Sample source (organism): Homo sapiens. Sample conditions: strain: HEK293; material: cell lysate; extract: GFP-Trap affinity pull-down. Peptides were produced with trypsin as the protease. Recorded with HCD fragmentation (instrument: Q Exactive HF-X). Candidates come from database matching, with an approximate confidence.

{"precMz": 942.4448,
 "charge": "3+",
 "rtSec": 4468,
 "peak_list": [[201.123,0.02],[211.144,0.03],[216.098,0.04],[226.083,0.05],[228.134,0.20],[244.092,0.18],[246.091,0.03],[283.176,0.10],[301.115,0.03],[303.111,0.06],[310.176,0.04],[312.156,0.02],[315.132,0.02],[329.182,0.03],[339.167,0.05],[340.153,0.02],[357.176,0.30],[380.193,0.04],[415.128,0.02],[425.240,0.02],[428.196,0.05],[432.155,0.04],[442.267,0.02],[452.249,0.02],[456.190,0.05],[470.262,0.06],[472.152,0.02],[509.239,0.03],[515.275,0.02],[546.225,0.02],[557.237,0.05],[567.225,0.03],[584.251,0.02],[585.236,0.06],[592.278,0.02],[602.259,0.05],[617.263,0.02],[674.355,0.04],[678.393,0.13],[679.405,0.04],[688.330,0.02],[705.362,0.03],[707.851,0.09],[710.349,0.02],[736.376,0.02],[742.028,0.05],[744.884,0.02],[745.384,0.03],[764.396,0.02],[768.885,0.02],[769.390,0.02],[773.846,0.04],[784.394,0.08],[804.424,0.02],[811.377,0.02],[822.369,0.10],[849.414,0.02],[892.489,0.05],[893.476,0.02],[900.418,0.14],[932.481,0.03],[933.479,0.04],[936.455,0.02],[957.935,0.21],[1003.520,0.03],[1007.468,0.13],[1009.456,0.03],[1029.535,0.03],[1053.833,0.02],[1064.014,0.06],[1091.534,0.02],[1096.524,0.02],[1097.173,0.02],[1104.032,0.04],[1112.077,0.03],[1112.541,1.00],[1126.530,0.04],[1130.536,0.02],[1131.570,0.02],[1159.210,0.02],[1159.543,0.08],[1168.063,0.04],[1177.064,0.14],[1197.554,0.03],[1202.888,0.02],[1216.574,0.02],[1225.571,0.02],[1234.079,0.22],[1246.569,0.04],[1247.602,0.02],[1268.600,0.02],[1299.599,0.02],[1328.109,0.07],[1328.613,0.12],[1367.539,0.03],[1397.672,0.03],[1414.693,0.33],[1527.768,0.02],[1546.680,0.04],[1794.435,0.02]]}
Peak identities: 678.393 [y5] | 892.489 [y7] | 674.355 [y11^2] | 784.394 [y13^2] | 900.418 [y15^2] | 957.935 [y16^2] | 1007.468 [y17^2] | 1064.014 [y18^2] | 1112.541 [y19^2] | 1177.064 [y20^2] | 1234.079 [y21^2] | 1299.599 [y22^2] | 1328.109 [y23^2] | 228.134 [b3] | 602.259 [b6] | 1104.032 [y19-NH3^2] | 1168.063 [y20-H2O^2] | 1225.571 [y21-NH3^2] | 456.190 [b5-NH3] | 584.251 [b6-H2O] | 585.236 [b6-NH3] | 1009.456 [b10-NH3] | 211.144 [int PL] | 246.091 [int MN] | 303.111 [int GMN] | 425.240 [int PLVD] | 432.155 [int GMNE] | 1328.613 [y23^2 M+1]
Assignment: GIGMNEPLVDCEGYPRSDVDLYQVR [almost certain, 99%]
Molecular formula: C121H189N33O41S2
Mass error: -1.2 ppm
Matched intensity: 51%
Cleavages seen: 13 of 24
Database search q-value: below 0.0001
From protein: 26S proteasome non-ATPase regulatory subunit 9 (PSMD9, O00233)
Residues: 49-73
Precursor neutral mass: 2824.313 Da
Order not shown by the fragments: G1-I2, C11-E12, G13-Y14, P15-D18, V19-D20, L21-R25
Probably mixed in: QDLLPADQAQVLNEMAK, 2+, precursor 942.48. Ions: 244.092 [b2] | 357.176 [b3] | 470.262 [b4] | 592.278 [y5] | 705.362 [y6] | 804.424 [y7] | 932.481 [y8] | 1003.520 [y9] | 1414.693 [y13]